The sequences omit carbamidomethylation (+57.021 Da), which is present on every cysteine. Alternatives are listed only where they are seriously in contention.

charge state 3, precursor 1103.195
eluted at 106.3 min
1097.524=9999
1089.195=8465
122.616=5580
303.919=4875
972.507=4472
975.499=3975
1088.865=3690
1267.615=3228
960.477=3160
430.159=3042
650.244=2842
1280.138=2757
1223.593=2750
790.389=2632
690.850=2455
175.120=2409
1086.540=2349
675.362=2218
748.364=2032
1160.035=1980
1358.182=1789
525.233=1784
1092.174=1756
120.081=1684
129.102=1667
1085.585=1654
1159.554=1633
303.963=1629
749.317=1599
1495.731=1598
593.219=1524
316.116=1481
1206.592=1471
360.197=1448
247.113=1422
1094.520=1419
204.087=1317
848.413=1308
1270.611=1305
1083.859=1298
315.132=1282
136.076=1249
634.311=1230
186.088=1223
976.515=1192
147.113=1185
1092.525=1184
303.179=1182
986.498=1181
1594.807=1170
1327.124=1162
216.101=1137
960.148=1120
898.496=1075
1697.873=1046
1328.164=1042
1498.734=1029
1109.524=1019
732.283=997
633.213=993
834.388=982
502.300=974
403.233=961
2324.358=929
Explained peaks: {"immonium F": 120.081, "immonium Y": 136.076, "y1": 175.120, "b2": 186.088, "y2": 303.179, "b3": 315.132, "int. AED": 316.116, "b4": 430.159, "b5": 593.219, "y11++": 634.311, "b6": 650.244, "y6": 675.362, "y12++": 690.850, "y13++": 748.364, "b7": 749.317, "y7": 790.389, "y15++": 848.413, "y9": 975.499, "y10-H2O": 1086.540, "parent-NH3+++": 1097.524, "y20++": 1159.554, "y21++": 1223.593, "y11": 1267.615, "y22++": 1280.138, "y24++": 1358.182, "y13": 1495.731, "y14": 1594.807}
Proposed peptide: (+43.01)-AAEDYGVIKTDMFQTVDLYEGKDMAAVQR
ID confidence: 0.85
Lower-ranked matches: -
Modified residues: carbamylation on the N-terminus
Chemical formula: C143H223N37O49S2
Calculated monoisotopic mass: 3306.5537 Da
Backbone bonds with an ion: 18 of 28
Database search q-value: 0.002

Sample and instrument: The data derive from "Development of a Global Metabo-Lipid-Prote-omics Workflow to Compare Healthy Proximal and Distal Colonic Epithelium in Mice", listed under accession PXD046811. In terms of species, the sample is from Mus musculus. Conditions of this sample: genotype: wild type; health: healthy. The peptides result from digestion with trypsin. Spectra were acquired by HCD fragmentation; the instrument was Q Exactive HF-X.